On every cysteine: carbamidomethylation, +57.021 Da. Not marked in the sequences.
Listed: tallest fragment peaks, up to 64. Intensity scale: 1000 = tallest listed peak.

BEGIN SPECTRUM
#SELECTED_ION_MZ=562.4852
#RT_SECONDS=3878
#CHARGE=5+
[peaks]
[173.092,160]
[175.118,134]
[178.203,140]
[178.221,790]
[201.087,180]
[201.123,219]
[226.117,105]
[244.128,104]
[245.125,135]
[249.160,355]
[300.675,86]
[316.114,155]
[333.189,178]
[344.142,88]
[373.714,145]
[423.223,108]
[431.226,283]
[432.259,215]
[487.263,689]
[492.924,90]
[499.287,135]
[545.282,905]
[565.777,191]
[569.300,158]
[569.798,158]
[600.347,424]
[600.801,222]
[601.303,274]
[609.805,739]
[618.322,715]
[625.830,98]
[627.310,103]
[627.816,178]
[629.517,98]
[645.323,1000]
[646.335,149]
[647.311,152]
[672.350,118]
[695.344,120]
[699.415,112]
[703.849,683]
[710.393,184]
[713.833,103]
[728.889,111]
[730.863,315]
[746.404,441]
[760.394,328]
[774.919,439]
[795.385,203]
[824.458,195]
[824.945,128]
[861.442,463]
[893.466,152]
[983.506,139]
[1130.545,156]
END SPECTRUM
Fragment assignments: 175.12 y1 +R, 333.19 y3 +SA, 432.26 y4 +V, 618.32 y6 +GE, 373.71 y7^2 +K, 861.44 y8 +D, 431.23 y8^2, 545.28 y10^2 +DI, 609.81 y11^2 +E, 645.32 y12^2 +A, 893.47 b6, 569.30 b8^2 +PF, 703.85 b11^2 +PDG, 760.39 b12^2 +L, 600.80 y11-H2O^2, 695.34 b11-NH3^2, 249.16 a2, 173.09 internal AE-CO, 201.09 internal AE, 244.13 internal DK, 316.11 internal AED, 569.80 b8^2 13C, 601.30 y11-H2O^2 13C
Best candidate: LYM[Oxidation]K[GG]ARPFPDGLAEDIDKGEVSAR
ID confidence: confident
Molecular formula: C122H194N34O40S
Theoretical neutral mass: 2807.3912 Da
Share of listed intensity explained: 54%
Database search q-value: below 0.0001
Source protein: Elongation factor 2 (EEF2, P13639)
Position in protein: 602-625
Observed mass: 2807.390 Da

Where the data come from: The origin of the sample is Homo sapiens. The sample: strain: HEK293T; material: cells; genotype: mysterin RING finger and ATPase mutant (H4014N/K2426A/K2775A) overexpression; extract: K-ε-GG ubiquitin remnant peptide enrichment. Enzyme: trypsin. How were the spectra acquired? On Orbitrap Fusion Lumos, using HCD.